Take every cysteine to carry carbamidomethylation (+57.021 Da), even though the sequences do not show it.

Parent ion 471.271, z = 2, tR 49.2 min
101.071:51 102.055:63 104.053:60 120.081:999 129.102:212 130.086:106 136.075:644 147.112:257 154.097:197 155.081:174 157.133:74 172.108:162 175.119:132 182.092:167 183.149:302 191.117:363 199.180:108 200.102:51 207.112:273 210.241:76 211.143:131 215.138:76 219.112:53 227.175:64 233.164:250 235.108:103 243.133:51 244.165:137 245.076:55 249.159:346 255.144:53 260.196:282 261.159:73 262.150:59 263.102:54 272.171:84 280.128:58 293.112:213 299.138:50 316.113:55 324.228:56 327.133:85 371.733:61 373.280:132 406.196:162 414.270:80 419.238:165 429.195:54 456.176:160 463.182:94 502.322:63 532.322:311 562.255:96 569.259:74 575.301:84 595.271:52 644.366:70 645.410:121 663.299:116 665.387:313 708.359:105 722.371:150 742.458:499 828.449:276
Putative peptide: IYYELLK (98%)
Modified residues: none
Matched intensity: 31%
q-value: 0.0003
Observed mass: 940.527 Da
Order not shown by the fragments: none
Fragment annotation: imm(Y) 136.075, a2 249.159, y5 665.387, y2 260.196, y6 828.449, y1 147.112, y1-H2O 129.102, YEL internal 406.196, YYE internal 456.176, y3 373.280, y1-NH3 130.086, b4 569.259, y4 502.322, imm(E) 102.055

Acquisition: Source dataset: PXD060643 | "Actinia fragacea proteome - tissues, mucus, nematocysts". This sample is of Actinia fragacea origin. Sample conditions: material: nematocysts; extract: SDT buffer protein extract, trypsin digest. The digest was prepared with trypsin. These spectra were measured on Q Exactive HF.